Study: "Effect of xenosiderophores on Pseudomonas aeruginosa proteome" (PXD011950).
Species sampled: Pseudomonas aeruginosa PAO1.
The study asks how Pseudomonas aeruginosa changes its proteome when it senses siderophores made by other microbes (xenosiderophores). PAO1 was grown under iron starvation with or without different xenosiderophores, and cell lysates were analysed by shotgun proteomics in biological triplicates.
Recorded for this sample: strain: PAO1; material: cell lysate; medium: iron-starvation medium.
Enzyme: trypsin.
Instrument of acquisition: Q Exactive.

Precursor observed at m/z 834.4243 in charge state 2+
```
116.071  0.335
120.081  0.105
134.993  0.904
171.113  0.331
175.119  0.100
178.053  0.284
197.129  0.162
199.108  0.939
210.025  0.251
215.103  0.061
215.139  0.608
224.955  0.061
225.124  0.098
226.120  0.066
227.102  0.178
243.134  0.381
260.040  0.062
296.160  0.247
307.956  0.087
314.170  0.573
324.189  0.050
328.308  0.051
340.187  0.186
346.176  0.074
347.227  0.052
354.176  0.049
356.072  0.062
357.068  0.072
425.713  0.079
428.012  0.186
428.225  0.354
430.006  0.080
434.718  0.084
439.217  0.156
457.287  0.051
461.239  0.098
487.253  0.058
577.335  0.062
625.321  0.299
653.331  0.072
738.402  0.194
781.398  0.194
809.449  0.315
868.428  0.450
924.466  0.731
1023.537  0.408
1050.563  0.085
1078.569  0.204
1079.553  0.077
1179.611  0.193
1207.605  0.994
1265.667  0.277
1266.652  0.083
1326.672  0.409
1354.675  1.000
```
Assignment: RAAEPQQSPIEFPTP
Reliability: 99%
Calculated mass: 1666.8315 Da | Precursor mass error: +1.5 ppm | Share of listed intensity explained: 60% | Bond coverage: 8 of 14 | Neutral mass: 1666.834 Da | Order not fixed by the main ion series: R1-E4, P5-Q6, P9-I10, P13-T14
Peak assignments: 116.07 -> y1, 120.08 -> imm. F, 199.11 -> y2-H2O, 215.14 -> IE-CO internal, 225.12 -> IE-H2O internal, 226.12 -> PQ internal, 227.10 -> EP internal, 243.13 -> IE internal, 296.16 -> y3-H2O, 314.17 -> y3, 340.19 -> PIE internal, 346.18 -> FPT internal, 354.18 -> PQQ internal, 425.71 -> b8-H2O++, 428.23 -> b4, 434.72 -> b8++, 461.24 -> y4, 487.25 -> PIEF internal, 653.33 -> b6, 781.40 -> b7, 868.43 -> b8, 1050.56 -> a10, 1078.57 -> b10, 1179.61 -> a11, 1207.61 -> b11, 1326.67 -> a12, 1354.68 -> b12